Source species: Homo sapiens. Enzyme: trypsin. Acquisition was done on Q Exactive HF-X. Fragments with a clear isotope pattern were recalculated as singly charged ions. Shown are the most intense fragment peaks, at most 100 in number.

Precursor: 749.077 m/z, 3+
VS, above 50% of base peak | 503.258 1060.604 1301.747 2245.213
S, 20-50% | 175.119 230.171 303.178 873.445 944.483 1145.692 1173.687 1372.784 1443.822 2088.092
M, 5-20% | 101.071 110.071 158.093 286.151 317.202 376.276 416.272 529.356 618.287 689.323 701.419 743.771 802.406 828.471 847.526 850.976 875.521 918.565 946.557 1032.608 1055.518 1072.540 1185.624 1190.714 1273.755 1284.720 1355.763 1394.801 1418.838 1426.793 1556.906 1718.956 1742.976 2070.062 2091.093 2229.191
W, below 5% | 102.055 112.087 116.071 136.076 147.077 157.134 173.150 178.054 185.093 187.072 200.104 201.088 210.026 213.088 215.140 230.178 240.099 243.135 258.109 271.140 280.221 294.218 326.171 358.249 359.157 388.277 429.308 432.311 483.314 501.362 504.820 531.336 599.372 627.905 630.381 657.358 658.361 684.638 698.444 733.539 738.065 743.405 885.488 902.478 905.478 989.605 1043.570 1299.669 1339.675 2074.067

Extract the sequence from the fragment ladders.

Precursor at m/z 749.077 and 3+, hence neutral mass 2244.209 Da.

For the y series, read from the C-terminus and start from water plus a proton (19.018):
y1 175.119: +156.101 = R
y2 303.178: +128.059 = Q
y4 503.258: +200.080 = a gap that could be A + E
y5 618.287: +115.029 = D
y6 689.323: +71.036 = A
y7 802.406: +113.083 = L/I
y8 873.445: +71.039 = A
y9 944.483: +71.038 = A
y10 1072.540: +128.057 = Q
y11 1185.624: +113.084 = L/I
y12 1299.669: +114.045 = N
What remains between the final y ion and the whole peptide (MH+)? 945.55 = an unassigned stretch

b ladder from the N-terminus, baseline proton = 1.007:
b ion 875.521: +874.514 = an unassigned stretch
b ion 946.557: +71.036 = A
b ion 1060.604: +114.047 = N
b ion 1173.687: +113.083 = L/I
b ion 1301.747: +128.060 = Q
b ion 1372.784: +71.037 = A
b ion 1443.822: +71.038 = A
b ion 1556.906: +113.084 = L/I
b ion 1742.976: +186.070 = a gap that could be W, or A + D, or E + G

Partial sequence: <gap 874.514>ANLQAALAD<gap 200.080>QR. Leu and Ile weigh the same, so both are written L.

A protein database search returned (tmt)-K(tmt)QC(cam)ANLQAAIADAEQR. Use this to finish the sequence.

Gap 874.514 -> (tmt)-K(tmt)QC(cam) (874.510)
Gap 200.080 -> AE (200.080)
Peptide mass: 2244.205 Da (calculated).

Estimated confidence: 0.99
Ion assignments: y1 +R = 175.119, y2 +Q = 303.178, y4 +AE = 503.258, y5 +D = 618.287, y6 +A = 689.323, y7 +I = 802.406, y8 +A = 873.445, y9 +A = 944.483, y10 +Q = 1072.540, y11 +L = 1185.624, y12 +N = 1299.669, b1²⁺ +(tmt)-K(tmt) = 294.218, b2²⁺ +Q = 358.249, b3 +C(cam) = 875.521, b4 +A = 946.557, b5 +N = 1060.604, b6 +L = 1173.687, b7 +Q = 1301.747, b8 +A = 1372.784, b9 +A = 1443.822, b10 +I = 1556.906, b12 +AD = 1742.976, y1-NH3 = 158.093, y2-NH3 = 286.151, y10-NH3 = 1055.518, b5-NH3 = 1043.570, b7-NH3 = 1284.720, b8-NH3 = 1355.763, b9-NH3 = 1426.793, a3 = 847.526, a4 = 918.565, a5 = 1032.608, a6 = 1145.692, a7 = 1273.755, parent-NH3³⁺ = 743.405, parent = 2245.213, int. AD = 187.072, int. QA = 200.104, int. AE = 201.088, int. EQ-H2O = 240.099, int. EQ = 258.109, int. QAA = 271.140, immonium Q = 101.071, immonium E = 102.055, immonium R-NH3 = 112.087, intact tag = 230.171